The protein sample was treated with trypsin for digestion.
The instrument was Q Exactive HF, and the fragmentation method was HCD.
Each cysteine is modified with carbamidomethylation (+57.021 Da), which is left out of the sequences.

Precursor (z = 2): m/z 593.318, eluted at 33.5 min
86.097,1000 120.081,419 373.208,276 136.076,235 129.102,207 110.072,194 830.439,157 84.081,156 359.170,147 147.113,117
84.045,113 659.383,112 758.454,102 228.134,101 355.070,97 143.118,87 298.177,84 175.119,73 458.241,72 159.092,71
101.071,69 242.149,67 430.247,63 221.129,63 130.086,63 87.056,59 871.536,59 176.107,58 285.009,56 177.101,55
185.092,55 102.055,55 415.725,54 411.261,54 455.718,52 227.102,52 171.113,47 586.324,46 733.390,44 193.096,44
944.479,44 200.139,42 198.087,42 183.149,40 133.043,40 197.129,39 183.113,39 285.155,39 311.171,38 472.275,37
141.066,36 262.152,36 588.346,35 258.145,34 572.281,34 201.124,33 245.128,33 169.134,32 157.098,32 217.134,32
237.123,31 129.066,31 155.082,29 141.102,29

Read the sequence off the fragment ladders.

The 2+ precursor at m/z 593.318 corresponds to a neutral mass of 1184.621 Da.

Stepping through the y ions from the C-terminus, beginning from water plus a proton (19.018):
y1 147.113: +128.095 = K
y3 373.208: +226.095 = a mass that would fit E + P
y4 472.275: +99.067 = V
y5 586.324: +114.049 = N
y6 733.390: +147.066 = F
y7 830.439: +97.049 = P
y8 944.479: +114.040 = N
Last y ion to whole peptide (MH+): 241.15 = a mass that would fit L/I + Q

b ions read from the N-terminal end; the starting point is a proton (1.007):
b ion 129.066: +128.059 = a mass that would fit Q, or A + G
b ion 242.149: +113.083 = L/I

Combined: [128.059]LNPFNV[226.095]K. These steps give only the mass of each gap. Read L as L or I.

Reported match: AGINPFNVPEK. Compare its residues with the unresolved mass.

AG accounts for the 128.059 gap (calc. 128.059).
PE accounts for the 226.095 gap (calc. 226.095).
Peptide mass: 1184.619 Da (calculated).

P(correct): 0.99
Assigned peaks:
mz,ion
147.113,y1+
373.208,y3+
472.275,y4+
586.324,y5+
733.390,y6+
830.439,y7+
415.725,y7++
944.479,y8+
129.066,b2+
242.149,b3+
129.102,y1-H2O+
130.086,y1-NH3+
258.145,y2-H2O+
285.155,y5-NH3++
101.071,a2+
143.118,GI-CO internal
169.134,VP-CO internal
171.113,GI internal
197.129,VP internal
200.139,IN-CO internal
217.134,PF-CO internal
227.102,PE internal
228.134,IN internal
245.128,PF internal
311.171,NVP internal
359.170,NPF internal
458.241,PFNV internal
84.045,immonium E-H2O
84.081,immonium K-NH3
86.097,immonium L/I
87.056,immonium N
102.055,immonium E
120.081,immonium F